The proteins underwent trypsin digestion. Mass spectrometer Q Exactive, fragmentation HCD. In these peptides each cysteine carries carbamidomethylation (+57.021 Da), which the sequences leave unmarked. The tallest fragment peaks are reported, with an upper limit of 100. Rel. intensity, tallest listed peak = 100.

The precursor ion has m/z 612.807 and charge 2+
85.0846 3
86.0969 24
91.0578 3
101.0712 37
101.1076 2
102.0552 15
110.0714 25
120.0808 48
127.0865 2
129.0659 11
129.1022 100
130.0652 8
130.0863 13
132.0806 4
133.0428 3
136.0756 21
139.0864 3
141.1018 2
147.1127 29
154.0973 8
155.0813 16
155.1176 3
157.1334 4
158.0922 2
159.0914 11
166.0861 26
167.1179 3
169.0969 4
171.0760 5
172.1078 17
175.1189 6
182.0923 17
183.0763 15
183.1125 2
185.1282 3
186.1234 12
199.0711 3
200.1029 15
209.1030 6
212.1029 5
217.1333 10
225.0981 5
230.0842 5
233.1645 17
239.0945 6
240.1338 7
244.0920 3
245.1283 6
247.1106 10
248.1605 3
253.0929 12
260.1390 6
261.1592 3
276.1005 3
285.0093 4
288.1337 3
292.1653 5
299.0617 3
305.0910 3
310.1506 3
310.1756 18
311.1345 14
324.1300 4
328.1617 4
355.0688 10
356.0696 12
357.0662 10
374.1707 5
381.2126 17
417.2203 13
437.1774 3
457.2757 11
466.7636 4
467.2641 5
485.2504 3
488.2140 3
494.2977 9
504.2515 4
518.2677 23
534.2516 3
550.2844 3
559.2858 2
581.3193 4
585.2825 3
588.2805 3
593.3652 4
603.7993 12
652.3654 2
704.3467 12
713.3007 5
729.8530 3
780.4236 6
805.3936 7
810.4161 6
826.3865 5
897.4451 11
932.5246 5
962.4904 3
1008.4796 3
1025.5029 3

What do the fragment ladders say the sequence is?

Converting the precursor at m/z 612.807 (2+) to neutral mass gives 1223.599 Da.

Here is the y series, read from the C-terminus and starting from water plus a proton (19.018):
y1 147.1127: +128.0949 = K
y2 310.1756: +163.0629 = Y
y3 381.2126: +71.0370 = A
y4 494.2977: +113.0851 = L/I
y5 593.3652: +99.0675 = V
y7 810.4161: +217.0509 = a gap (could be C(+57.02) + G, in either order)
y8 897.4451: +87.0290 = S
y9 1025.5029: +128.0578 = Q
Step from the last y ion to MH+: 199.10 = a gap (could be A + Q, in either order)

b series | from N-terminus | start H+ (1.007):
b2 200.1029: +199.0956 = a gap (could be A + Q, in either order)
b3 328.1617: +128.0588 = Q

Together the steps give <199.0956>QS<217.0509>VLAYK, with each open stretch written as its mass. Mass does not tell L from I, so L stands for either.

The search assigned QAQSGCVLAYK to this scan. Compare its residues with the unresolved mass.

199.0956: QA, 199.096 by calculation
217.0509: GC[Carbamidomethyl], 217.052 by calculation
Whole peptide: calculated 1223.597 Da, measured 1223.599.

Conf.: confident, 99%
Explained peaks:
mz,ion
129.1022,y1-H2O
101.0712,a1
147.1127,y1
86.0969,L/I immonium
136.0756,Y immonium
310.1756,y2
381.2126,y3
172.1078,a2
182.0923,b2-H2O
200.1029,b2
183.0763,b2-NH3
311.1345,b3-NH3
130.0863,y1-NH3
603.7993,precursor-H2O++
897.4451,y8
494.2977,y4
810.4161,y7
826.3865,b8-H2O
713.3007,b7-H2O
292.1653,y2-H2O
593.3652,y5
328.1617,b3
504.2515,y9-H2O++
310.1506,b3-H2O
133.0428,C(cam) immonium
1025.5029,y9
1008.4796,y9-NH3
305.0910,int SGC
101.1076,K immonium
Apparently also in the isolation window: FLDHAGEEKTWTGQGR (3+), giving y1 175.1189, b2 261.1592, y4 417.2203, y5 518.2677, y6 704.3467, y7 805.3936